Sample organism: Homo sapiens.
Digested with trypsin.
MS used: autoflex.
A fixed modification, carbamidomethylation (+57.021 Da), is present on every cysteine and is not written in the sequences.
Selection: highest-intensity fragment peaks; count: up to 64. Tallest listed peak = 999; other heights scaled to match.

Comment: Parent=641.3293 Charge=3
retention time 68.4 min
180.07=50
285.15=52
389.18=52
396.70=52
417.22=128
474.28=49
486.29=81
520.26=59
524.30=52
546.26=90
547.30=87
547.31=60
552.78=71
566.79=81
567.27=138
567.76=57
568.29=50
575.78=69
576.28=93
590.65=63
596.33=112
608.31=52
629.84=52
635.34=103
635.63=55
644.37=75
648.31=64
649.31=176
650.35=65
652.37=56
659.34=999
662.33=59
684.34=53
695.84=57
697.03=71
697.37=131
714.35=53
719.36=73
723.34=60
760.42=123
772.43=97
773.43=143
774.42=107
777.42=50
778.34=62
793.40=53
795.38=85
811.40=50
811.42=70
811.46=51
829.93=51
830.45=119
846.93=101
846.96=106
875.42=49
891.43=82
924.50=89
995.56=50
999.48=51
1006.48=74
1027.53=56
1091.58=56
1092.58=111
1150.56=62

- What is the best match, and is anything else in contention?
  QTWIHEINQILENQR
Conf.: 0.99

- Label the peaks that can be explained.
  * 389.18 = b6-18^2+
* 417.22 = y3
* 546.26 = y4
* 566.79 = b9-18^2+
* 567.27 = b9-17^2+
* 575.78 = b9^2+
* 576.28 = b9^2+ isotope
* 635.34 = precursor-18^3+
* 648.31 = b5-18
* 649.31 = b5-17
* 659.34 = y5
* 697.37 = y11^2+
* 772.43 = y6
* 778.34 = b6-17
* 795.38 = b6
* 846.93 = y13^2+
* 891.43 = b7-17
* 1150.56 = b9